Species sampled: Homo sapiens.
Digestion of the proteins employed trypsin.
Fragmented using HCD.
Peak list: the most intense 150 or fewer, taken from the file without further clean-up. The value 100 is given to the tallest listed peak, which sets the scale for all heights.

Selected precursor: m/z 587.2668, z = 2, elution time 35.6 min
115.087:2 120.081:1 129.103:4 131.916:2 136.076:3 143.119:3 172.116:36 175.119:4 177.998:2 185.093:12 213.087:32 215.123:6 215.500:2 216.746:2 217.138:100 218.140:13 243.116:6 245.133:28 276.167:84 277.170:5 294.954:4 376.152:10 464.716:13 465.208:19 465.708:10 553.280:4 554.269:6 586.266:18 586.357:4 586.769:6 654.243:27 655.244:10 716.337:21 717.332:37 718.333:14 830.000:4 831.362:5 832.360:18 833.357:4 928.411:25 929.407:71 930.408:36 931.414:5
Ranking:
* MLPDYYN(deam)TR 99%
Mods: deamidation on N7
Chemical formula: C52H76N12O17S
Theoretical neutral mass: 1172.5172 Da
Precursor error: +1.6 ppm
Matched intensity: 76%
Stretches of unproven order: M1-L2, Y6-N7
Annotation:
136.076	Y immonium
175.119	y1
185.093	PD-CO internal
213.087	PD internal
217.138	a2
218.140	a2 13C
245.133	b2
276.167	y2
277.170	y2 13C
376.152	PDY internal
465.208	y7^2+
465.708	y7^2+ 13C
554.269	y4
654.243	PDYYN(deam) internal
655.244	PDYYN(deam) internal 13C
717.332	y5
718.333	y5 13C
832.360	y6
833.357	y6 13C
929.407	y7
930.408	y7 13C
931.414	y7 13C2